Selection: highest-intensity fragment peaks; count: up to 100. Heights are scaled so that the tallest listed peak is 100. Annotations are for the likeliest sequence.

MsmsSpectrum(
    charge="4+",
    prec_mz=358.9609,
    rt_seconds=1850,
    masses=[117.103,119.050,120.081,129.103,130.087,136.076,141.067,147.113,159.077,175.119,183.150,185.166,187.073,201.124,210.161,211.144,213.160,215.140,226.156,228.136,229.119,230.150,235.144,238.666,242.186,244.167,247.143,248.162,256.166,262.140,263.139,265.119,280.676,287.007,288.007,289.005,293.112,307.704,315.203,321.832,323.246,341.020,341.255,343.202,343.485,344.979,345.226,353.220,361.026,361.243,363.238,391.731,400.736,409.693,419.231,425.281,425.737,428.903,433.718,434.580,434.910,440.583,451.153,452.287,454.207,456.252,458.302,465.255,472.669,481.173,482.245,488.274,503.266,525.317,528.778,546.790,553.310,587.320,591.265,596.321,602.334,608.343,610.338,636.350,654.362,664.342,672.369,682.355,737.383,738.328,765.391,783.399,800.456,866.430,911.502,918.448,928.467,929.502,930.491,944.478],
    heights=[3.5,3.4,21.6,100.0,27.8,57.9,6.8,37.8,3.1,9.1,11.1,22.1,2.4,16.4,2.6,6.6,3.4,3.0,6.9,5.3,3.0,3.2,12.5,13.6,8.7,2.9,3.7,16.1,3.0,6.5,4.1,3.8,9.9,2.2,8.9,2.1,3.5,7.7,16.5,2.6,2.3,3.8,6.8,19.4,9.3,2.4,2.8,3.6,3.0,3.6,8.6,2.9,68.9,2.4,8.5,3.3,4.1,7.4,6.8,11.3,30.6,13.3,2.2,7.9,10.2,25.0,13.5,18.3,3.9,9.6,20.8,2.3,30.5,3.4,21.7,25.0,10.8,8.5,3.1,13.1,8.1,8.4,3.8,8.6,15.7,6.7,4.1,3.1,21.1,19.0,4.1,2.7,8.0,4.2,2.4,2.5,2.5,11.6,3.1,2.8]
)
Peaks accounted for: 147.113 [y1 +K], 248.162 [y2 +T], 361.243 [y3 +L], 458.302 [y4 +P], 307.704 [y5^2 +R], 800.456 [y7 +GE], 400.736 [y7^2], 929.502 [y8 +E], 465.255 [y8^2], 546.790 [y9^2 +Y], 596.321 [y10^2 +V], 440.583 [y11^3 +K], 242.186 [b2 +IK], 341.255 [b3 +V], 488.274 [b8^2], 129.103 [y1-H2O], 130.087 [y1-NH3], 230.150 [y2-H2O], 391.731 [y7-H2O^2], 911.502 [y8-H2O], 456.252 [y8-H2O^2], 587.320 [y10-H2O^2], 323.246 [b3-H2O], 672.369 [b6-H2O], 136.076 [imm(Y)]
Proposed peptide: IKVYEGERPLTK
Match probability: 99%
Also possible: none in contention
Mods: none
Precursor error: +4.1 ppm
Matched intensity: 45%
Protein match: Endoplasmic reticulum chaperone BiP (HSPA5, P11021)
Organism: Homo sapiens
Stretches of unproven order: G6-E7

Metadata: Sample origin: Homo sapiens. Fragment ions were generated by HCD.